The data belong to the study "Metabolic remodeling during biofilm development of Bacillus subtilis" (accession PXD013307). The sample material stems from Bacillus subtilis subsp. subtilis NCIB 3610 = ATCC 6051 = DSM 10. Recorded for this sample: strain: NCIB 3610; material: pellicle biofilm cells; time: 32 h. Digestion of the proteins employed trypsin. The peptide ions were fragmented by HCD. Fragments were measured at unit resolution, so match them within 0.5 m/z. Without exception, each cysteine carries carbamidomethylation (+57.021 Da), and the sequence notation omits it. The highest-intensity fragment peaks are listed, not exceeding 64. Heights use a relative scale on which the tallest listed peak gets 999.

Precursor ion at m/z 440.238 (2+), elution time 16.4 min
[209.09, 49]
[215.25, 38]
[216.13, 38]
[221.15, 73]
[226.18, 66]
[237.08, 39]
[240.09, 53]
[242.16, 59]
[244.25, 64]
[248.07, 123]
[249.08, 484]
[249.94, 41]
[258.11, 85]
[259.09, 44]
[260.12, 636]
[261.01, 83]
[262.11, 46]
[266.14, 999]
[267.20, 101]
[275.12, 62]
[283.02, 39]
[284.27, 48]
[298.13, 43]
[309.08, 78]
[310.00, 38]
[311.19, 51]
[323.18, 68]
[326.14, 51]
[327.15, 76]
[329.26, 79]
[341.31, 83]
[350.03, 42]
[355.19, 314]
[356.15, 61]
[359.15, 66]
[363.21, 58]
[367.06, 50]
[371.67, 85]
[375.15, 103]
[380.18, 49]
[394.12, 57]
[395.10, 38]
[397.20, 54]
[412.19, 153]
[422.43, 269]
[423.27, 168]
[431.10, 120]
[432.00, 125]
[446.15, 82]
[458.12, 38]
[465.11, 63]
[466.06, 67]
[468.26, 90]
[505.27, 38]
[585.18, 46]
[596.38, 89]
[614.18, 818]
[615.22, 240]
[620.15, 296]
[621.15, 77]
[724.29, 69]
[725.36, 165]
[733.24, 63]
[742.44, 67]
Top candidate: HQPAADLK [0.99]
Modifications: none | Theoretical neutral mass: 878.4610 Da | Backbone bonds with an ion: 6 of 7 | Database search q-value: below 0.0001 | Protein: Transcriptional activator RocR (rocR, P38022) | Residues: 405-412 | Protein's organism: Bacillus subtilis | Observed mass: 878.461 Da
Ion assignments: b2-H2O = 248.07, b2-NH3 = 249.08, y2 = 260.12, b2 = 266.14, y7 2+ = 371.67, y3 = 375.15, precursor-H2O 2+ = 431.10, y4 = 446.15, b5 = 505.27, y6 = 614.18, y6 M+1 = 615.22, b6 = 620.15, b6 M+1 = 621.15, y7-H2O = 724.29, y7-NH3 = 725.36, b7 = 733.24